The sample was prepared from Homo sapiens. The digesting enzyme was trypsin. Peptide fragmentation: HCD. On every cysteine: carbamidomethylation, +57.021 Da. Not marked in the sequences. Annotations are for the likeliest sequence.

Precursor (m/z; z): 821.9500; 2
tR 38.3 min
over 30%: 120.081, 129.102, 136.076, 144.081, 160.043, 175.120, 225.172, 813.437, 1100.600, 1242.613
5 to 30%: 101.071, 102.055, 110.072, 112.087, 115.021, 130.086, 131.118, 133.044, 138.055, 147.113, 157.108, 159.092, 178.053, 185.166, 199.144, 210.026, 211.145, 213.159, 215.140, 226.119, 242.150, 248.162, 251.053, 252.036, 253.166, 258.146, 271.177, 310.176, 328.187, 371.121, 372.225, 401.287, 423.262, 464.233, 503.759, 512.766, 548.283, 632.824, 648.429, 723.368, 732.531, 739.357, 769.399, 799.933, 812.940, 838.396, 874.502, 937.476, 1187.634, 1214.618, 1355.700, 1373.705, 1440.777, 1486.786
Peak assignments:
ion	m/z
y1 +R	175.12
y3 +LI	401.29
y8	874.50
y10 +PE	1100.60
y11 +S	1187.63
y12 +W	1373.71
y13 +I	1486.79
b6	769.40
b11	1242.61
b12 +L	1355.70
y1-H2O	157.11
y2-NH3	271.18
b2-NH3	253.17
b9-H2O^2	512.77
b10-H2O^2	548.28
a11	1214.62
prec-H2O^2	812.94
prec-NH3^2	813.44
imm E	102.06
imm R-NH3	112.09
imm W	159.09
First choice: RIWSPEATTAELIR
Estimated probability: 0.99
Mass error: +1.0 ppm; Matched intensity: 39%; Backbone bonds with an ion: 8 of 13; From protein: Ankyrin repeat and EF-hand domain-containing protein 1 (ANKEF1, Q9NU02); Precursor neutral mass: 1641.885 Da